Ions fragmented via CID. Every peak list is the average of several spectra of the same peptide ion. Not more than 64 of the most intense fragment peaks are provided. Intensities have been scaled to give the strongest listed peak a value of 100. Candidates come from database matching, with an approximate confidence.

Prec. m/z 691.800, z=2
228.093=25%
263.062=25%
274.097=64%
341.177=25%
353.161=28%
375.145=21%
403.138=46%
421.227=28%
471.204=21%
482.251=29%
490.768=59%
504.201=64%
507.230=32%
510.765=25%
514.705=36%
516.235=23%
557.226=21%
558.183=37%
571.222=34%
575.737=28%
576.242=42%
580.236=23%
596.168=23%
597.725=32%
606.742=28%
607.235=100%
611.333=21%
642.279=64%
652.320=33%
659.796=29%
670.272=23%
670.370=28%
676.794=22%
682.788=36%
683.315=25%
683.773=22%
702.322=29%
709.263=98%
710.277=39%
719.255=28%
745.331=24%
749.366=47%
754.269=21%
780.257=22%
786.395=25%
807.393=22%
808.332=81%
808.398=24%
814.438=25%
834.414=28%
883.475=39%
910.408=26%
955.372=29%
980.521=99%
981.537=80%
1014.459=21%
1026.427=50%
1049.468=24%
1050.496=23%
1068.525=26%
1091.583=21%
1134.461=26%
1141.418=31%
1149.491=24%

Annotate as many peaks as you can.
580.236 y4 | 709.263 y5 +E | 808.332 y6 +V | 955.372 y7 +M[Oxidation] | 1026.427 y8 +A | 1141.418 y9 +D | 571.222 y9^2 | 606.742 y10^2 +A | 516.235 y4-64 | 597.725 y10-18^2 | 557.226 b6-18 | 659.796 p-64^2 | 682.788 p-18^2 | 710.277 y5 13C

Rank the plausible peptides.
GIADAM[Oxidation]VEEM[Oxidation]ER
Chance of being right: 99%
Alternatives: none close

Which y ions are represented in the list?
y4, y5, y6, y7, y8, y9 and y10.

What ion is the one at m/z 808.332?
At m/z 808.332 the ion is y6, which denotes the last 6 residues (VEEMER), charge 1+.